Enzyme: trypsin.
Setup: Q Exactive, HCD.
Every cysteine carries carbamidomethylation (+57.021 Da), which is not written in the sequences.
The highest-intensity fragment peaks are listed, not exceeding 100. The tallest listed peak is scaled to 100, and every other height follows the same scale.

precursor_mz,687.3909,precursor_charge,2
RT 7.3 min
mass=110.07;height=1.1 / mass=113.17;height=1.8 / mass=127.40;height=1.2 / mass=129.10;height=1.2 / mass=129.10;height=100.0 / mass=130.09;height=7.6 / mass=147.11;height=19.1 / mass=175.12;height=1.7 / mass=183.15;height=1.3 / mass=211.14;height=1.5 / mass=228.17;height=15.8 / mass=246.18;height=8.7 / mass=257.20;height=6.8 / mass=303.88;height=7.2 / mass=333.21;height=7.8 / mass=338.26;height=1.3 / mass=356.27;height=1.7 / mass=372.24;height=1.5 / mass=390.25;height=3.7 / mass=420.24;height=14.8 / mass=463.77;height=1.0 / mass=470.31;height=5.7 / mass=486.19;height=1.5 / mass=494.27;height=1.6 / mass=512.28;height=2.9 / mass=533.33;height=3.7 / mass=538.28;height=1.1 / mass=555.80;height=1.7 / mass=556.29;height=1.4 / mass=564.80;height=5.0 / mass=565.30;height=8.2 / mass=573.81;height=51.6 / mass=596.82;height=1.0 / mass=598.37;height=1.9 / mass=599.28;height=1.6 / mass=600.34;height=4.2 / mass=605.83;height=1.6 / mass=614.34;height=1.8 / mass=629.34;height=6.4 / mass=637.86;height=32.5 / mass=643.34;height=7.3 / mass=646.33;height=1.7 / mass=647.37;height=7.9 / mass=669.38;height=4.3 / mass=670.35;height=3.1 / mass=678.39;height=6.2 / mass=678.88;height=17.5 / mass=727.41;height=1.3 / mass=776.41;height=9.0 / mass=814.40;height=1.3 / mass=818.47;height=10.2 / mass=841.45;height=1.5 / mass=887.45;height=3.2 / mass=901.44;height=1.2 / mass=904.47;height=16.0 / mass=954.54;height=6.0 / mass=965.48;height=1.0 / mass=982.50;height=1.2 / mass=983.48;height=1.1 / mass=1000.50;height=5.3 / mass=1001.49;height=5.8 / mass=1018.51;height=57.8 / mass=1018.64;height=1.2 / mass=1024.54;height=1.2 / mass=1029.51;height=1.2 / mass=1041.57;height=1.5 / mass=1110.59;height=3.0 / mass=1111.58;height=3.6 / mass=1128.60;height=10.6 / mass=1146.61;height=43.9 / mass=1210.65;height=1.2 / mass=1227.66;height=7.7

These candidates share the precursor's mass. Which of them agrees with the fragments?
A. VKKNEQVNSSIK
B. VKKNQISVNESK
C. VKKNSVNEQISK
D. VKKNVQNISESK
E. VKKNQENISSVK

Choice E (VKKNQENISSVK).

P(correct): 99%
Peak identities: y1 = 147.11, y2 = 246.18, y3 = 333.21, y4 = 420.24, y5 = 533.33, y6 = 647.37, y7 = 776.41, y8 = 904.47, y9 = 1018.51, y10 = 1146.61, y10 2+ = 573.81, y11 2+ = 637.86, b2 = 228.17, b3 = 356.27, b4 = 470.31, b5 = 598.37, b6 = 727.41, b7 = 841.45, b8 = 954.54, b9 = 1041.57, b10 = 1128.60, b10 2+ = 564.80, b11 = 1227.66, b11 2+ = 614.34, y1-H2O = 129.10, y1-NH3 = 130.09, y8-NH3 = 887.45, y9-H2O = 1000.50, y9-NH3 = 1001.49, y10-NH3 2+ = 565.30, y11-NH3 2+ = 629.34, b2-NH3 = 211.14, b3-H2O = 338.26, b9-NH3 = 1024.54, b9-H2O 2+ = 512.28, b10-H2O = 1110.59, b10-NH3 = 1111.58, b10-H2O 2+ = 555.80, b10-NH3 2+ = 556.29, b11-NH3 = 1210.65, prec-H2O 2+ = 678.39, prec-NH3 2+ = 678.88, int. KK = 257.20, int. NQEN = 486.19